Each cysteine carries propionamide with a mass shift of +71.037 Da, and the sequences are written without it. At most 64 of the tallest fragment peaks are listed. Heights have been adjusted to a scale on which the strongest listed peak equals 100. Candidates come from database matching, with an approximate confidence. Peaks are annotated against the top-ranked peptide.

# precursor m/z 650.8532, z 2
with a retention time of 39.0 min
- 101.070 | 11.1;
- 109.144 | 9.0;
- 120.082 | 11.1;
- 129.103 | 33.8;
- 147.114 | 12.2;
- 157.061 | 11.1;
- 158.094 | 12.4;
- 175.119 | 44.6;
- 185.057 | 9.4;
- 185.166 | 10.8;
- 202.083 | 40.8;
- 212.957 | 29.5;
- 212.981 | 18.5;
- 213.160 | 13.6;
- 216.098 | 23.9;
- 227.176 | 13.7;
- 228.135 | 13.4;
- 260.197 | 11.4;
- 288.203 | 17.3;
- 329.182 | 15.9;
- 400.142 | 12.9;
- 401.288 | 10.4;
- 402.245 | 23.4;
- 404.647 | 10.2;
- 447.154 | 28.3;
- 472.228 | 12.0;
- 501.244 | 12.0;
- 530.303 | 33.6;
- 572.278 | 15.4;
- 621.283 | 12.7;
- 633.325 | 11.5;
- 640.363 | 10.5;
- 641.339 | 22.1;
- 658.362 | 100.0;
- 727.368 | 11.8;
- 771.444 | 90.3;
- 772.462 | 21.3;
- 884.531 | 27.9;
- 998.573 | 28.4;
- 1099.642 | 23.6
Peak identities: y1 = 175.119, y2 = 288.203, y3 = 402.245, y4 = 530.303, y5 = 658.362, y6 = 771.444, y7 = 884.531, y8 = 998.573, b2 = 202.083, y1-NH3 = 158.094, y5-NH3 = 641.339, b2-NH3 = 185.057, b4-NH3 = 400.142, internal-NT = 216.098, internal-LL = 227.176, internal-NL = 228.135, internal-TNL = 329.182, immonium Q = 101.070
Peptide matches:
  SNTNLLQQNLR, 0.99
Elemental formula: C53H93N19O19
Calculated monoisotopic mass: 1299.6895 Da
Error: +1.8 ppm
Intensity explained: 61%
Bonds covered: 9 of 10
Taxon: Bos taurus
Order not shown by the fragments: S1-N2

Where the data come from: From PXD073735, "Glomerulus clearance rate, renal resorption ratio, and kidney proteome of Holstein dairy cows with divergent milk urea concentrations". The sample was taken from Bos taurus. Recorded for this sample: strain: German Holstein; material: kidney cortex and medulla; medium: total mixed ration, 15% crude protein. Protein digestion was performed with trypsin. Data acquired on Q Exactive HF.